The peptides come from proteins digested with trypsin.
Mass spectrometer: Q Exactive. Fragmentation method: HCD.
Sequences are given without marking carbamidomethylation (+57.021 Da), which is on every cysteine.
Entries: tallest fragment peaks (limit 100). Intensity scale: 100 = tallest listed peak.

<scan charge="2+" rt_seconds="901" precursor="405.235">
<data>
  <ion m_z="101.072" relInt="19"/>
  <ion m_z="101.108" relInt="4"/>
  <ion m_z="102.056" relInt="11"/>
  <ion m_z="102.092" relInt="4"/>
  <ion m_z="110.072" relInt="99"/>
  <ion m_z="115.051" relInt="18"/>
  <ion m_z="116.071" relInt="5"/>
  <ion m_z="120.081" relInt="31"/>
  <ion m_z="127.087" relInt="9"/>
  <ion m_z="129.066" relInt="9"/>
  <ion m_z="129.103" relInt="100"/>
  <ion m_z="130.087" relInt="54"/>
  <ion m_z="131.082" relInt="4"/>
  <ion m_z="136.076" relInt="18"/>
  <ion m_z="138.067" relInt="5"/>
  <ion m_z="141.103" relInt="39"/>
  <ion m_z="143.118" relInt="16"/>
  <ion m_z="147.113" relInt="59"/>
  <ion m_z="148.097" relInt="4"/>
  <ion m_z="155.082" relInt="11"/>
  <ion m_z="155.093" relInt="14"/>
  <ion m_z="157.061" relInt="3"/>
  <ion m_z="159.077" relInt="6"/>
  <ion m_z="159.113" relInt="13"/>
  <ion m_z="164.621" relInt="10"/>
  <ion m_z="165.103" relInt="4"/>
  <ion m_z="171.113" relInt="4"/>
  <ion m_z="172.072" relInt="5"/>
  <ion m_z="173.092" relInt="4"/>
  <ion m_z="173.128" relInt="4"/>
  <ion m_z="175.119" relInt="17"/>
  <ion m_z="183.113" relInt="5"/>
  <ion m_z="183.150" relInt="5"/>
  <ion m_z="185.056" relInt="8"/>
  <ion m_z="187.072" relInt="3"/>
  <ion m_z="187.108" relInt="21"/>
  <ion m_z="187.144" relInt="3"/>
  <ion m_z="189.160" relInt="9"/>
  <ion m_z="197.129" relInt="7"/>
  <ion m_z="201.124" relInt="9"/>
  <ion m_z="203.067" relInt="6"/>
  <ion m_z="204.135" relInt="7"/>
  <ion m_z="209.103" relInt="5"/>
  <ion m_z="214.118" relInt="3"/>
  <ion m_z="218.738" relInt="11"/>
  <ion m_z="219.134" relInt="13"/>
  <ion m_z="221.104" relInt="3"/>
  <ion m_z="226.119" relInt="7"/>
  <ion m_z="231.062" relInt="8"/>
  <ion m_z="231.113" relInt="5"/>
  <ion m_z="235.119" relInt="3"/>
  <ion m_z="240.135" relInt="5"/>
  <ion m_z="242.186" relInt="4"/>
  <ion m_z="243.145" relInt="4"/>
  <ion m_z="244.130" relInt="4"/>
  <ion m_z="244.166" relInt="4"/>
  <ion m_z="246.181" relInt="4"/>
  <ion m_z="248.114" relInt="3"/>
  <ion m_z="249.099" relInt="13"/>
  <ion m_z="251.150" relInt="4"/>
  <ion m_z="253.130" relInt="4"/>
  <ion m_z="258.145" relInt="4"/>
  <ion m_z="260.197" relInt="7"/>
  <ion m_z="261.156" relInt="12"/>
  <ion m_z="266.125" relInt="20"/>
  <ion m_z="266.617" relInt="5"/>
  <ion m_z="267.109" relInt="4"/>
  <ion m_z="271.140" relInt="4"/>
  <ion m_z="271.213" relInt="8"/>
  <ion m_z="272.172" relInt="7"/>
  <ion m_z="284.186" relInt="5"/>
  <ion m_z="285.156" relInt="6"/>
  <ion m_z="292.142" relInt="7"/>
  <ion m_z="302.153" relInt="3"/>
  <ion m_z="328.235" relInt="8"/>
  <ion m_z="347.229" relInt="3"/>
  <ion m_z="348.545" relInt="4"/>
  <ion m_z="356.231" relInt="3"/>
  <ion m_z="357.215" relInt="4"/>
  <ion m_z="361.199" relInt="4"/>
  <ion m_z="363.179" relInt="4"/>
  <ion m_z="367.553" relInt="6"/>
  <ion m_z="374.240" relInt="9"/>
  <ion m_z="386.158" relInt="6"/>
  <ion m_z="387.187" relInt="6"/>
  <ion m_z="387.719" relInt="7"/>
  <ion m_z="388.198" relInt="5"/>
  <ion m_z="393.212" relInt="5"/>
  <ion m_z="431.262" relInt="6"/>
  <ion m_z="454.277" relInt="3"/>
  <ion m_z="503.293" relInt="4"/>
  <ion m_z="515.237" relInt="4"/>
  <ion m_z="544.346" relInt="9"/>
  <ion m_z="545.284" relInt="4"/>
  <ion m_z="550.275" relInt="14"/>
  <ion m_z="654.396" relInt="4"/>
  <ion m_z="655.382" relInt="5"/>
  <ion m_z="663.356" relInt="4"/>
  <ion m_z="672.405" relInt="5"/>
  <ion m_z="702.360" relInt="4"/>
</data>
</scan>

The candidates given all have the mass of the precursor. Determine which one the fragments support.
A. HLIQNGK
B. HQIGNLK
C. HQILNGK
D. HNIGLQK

Answer: B
Matched b and y ions per candidate: 5 for A, 9 for B, 7 for C and 3 for D.

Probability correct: 0.99
Peak identities:
m/z 101.072: imm. Q
m/z 101.108: imm. K
m/z 110.072: imm. H
m/z 129.103: y1-H2O
m/z 130.087: y1-NH3
m/z 147.113: y1
m/z 242.186: y2-H2O
m/z 248.114: b2-H2O
m/z 249.099: b2-NH3
m/z 260.197: y2
m/z 266.125: b2
m/z 285.156: IGN internal
m/z 356.231: y3-H2O
m/z 357.215: y3-NH3
m/z 361.199: b3-H2O
m/z 374.240: y3
m/z 431.262: y4
m/z 544.346: y5
m/z 550.275: b5
m/z 655.382: y6-NH3
m/z 663.356: b6
m/z 672.405: y6